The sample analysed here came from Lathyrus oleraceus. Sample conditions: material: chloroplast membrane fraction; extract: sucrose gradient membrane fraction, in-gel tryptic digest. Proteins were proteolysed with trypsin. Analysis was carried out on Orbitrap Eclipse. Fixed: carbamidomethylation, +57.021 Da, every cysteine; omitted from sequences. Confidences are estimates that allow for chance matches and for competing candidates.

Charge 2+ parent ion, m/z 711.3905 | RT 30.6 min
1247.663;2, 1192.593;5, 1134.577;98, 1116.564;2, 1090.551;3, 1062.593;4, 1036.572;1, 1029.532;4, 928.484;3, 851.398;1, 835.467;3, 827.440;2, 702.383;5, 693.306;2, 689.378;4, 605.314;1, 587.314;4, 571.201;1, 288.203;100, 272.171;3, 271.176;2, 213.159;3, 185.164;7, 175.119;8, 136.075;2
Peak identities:
y1+ 175.119
y2+ 288.203
y5+ 587.314
y10++ 605.314
b2+ 213.159
b7+ 835.467
b10+ 1134.577
b11+ 1247.663
y2-NH3+ 271.176
y7-NH3+ 827.440
y8-NH3+ 928.484
y9-NH3+ 1029.532
y10-NH3+ 1192.593
b10-H2O+ 1116.564
a2+ 185.164
precursor-H2O++ 702.383
immonium Y 136.075
Ranked matches:
  IVYTTTRPSDIR (confidence 90%)
Mods: none
Monoisotopic mass: 1420.7674 Da
Explained intensity: 93%
Protein match: ATP-dependent zinc metalloprotease FTSH 7 (KIW84_011674, A0A9D5BFK3)
Taxon: Pisum sativum
Order not shown by the fragments: I1-V2, Y3-R7, P8-D10